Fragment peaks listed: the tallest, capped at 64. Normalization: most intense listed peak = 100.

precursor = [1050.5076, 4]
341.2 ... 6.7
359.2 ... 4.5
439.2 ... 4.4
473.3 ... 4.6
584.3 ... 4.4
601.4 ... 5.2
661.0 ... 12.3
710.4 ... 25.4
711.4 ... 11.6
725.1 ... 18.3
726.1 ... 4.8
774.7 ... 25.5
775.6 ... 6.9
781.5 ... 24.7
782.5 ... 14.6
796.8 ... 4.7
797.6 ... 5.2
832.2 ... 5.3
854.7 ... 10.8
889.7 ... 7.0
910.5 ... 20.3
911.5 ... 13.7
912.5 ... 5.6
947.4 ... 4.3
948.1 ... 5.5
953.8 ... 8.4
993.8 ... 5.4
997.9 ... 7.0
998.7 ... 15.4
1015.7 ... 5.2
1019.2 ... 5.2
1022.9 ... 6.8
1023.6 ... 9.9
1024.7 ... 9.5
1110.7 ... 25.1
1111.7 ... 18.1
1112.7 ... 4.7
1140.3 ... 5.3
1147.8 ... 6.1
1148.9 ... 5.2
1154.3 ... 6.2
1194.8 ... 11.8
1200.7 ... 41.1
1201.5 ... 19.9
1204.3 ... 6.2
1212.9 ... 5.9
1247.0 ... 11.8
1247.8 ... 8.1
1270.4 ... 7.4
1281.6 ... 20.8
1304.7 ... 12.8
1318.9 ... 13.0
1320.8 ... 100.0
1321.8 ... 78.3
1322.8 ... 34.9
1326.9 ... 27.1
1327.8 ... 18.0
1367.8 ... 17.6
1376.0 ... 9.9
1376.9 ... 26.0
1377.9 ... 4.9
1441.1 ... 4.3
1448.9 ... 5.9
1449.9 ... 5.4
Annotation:
- 710.4: y(5)
- 781.5: y(6)
- 910.5: y(7)
- 1023.6: y(8)
- 1110.7: y(9)
- 1320.8: y(11)
- 1448.9: y(12)
- 725.1: y(12)^2+
- 774.7: y(13)^2+
- 1154.3: y(20)^2+
- 1247.0: y(22)^2+
- 1200.7: y(32)^3+
- 359.2: b(3)
- 473.3: b(4)
- 601.4: b(5)
- 854.7: b(15)^2+
- 1147.8: b(21)^2+
- 1326.9: b(24)^2+
- 1376.0: b(25)^2+
- 341.2: b(3)-18
- 584.3: b(5)-17
- 661.0: y(11)^2+ or b(18)^3+
- 953.8: y(16)^2+ or y(25)^3+
- 711.4: y(5) iso1
- 782.5: y(6) iso1
- 911.5: y(7) iso1
- 1111.7: y(9) iso1
- 1321.8: y(11) iso1
- 1449.9: y(12) iso1
Candidate: NPFNKPNIETGENHN(+0.98)GQSISNENDVKPISIEAPQFYR
How sure: 0.50
Alternatives: NPFNKPNIETGENHNGQSISNEN(+0.98)DVKPISIEAPQFYR 0.15; NPFNKPNIETGENHNGQSISN(+0.98)ENDVKPISIEAPQFYR 0.10; NPFNKPNIETGENHNGQ(+0.98)SISNENDVKPISIEAPQFYR 0.10
Same sequence; the site is what is uncertain.
Observed mass: 4198.001 Da

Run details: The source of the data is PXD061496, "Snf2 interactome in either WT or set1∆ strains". Species: Saccharomyces cerevisiae. Experimental condition: material: Snf2-GFP affinity purification; extract: GFP nanobody pull-down, in-gel trypsin digest. Digestion: trypsin. Tandem mass spectra were obtained on Orbitrap Fusion. Expect fragment mass errors of up to 0.5 m/z.